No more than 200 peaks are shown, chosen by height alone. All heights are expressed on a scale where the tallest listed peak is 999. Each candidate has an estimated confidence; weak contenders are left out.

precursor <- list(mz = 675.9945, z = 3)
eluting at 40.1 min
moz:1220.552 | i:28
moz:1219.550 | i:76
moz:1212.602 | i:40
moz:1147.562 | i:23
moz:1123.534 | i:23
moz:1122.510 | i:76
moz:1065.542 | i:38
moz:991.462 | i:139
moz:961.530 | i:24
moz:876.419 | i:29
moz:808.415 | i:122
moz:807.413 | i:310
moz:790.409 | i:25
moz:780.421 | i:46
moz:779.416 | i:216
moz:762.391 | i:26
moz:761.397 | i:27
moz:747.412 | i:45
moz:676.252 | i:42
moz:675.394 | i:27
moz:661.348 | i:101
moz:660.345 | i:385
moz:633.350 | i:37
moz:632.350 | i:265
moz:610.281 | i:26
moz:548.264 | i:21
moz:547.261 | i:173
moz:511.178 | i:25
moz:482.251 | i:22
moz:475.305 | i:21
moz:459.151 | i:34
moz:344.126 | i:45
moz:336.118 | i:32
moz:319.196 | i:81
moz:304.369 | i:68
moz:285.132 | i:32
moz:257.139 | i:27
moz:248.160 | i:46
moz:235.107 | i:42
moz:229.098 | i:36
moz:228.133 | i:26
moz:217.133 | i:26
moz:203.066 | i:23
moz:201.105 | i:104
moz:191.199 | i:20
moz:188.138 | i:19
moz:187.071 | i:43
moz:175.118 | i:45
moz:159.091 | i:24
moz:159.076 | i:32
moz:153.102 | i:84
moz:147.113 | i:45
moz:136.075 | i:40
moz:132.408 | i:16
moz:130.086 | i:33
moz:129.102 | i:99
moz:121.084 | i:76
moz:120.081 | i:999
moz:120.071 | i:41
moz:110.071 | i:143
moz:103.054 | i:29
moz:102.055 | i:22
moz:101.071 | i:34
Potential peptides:
1. RGEFGIFPMDDNNTLATK, 0.90
Modifications: none; Precursor mass error: -0.4 ppm; Explained intensity: 75%; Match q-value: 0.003
Peaks accounted for: 102.055 immonium E, 120.081 immonium F, 121.084 immonium F isotope, 129.102 y1-H2O, 130.086 y1-NH3, 147.113 y1, 159.076 GE-CO internal, 187.071 GE internal, 201.105 PM-CO internal, 229.098 PM internal, 248.160 y2, 319.196 y3, 344.126 PMD internal, 459.151 PMDD internal, 547.261 b5, 548.264 b5 isotope, 610.281 y11 2+, 632.350 a6, 633.350 a6 isotope, 660.345 b6, 661.348 b6 isotope, 779.416 a7, 780.421 a7 isotope, 807.413 b7, 808.415 b7 isotope, 991.462 y9, 1122.510 y10, 1219.550 y11, 1220.552 y11 isotope

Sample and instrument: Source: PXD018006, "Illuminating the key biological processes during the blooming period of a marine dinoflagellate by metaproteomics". The sample was prepared from Prorocentrum donghaiense. The sample: material: cells (field phytoplankton); setting: coastal sea, dinoflagellate bloom area; extract: tryptic peptides, high-pH reversed-phase fraction. Cleavage enzyme: trypsin. Instrument: Q Exactive HF, HCD.